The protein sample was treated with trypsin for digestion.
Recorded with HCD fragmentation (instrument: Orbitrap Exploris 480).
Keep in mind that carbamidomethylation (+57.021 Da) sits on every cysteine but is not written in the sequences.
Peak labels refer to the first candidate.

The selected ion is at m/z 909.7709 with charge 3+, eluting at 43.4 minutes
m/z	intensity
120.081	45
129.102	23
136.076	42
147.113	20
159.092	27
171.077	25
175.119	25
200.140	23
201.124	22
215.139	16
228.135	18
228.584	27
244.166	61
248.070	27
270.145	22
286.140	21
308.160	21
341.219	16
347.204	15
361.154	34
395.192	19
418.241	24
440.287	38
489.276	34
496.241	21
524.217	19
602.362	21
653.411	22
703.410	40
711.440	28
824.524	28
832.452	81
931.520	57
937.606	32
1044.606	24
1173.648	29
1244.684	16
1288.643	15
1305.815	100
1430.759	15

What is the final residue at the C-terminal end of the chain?
Arginine, written R.

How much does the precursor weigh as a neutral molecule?
In daltons, 2726.291, from (m/z − 1.00728) × 3.

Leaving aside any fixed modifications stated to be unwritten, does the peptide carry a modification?
No, none.

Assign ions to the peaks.
y1 +R	175.119
y3 +TA	347.204
y4 +A	418.241
y5 +A	489.276
y6 +I	602.362
y7 +T	703.410
y8 +E	832.452
y9 +V	931.520
y10 +L	1044.606
y11 +E	1173.648
y12 +A	1244.684
y14 +DA	1430.759
b2 +SC	248.070
b3 +L	361.154
b4 +Y	524.217
int. TI	215.139
int. VDA	286.140
Imm-Y	136.076

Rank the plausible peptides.
  SCLYVGMASDNVDAAELVETIAATAR (0.99)

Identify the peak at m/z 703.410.
m/z 703.410 is labelled y7, which refers to the last 7 residues (TIAATAR), charge 1+.

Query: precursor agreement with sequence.
By calculation the m/z is 909.7703, which means an error of +0.6 ppm.

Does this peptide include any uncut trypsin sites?
Zero.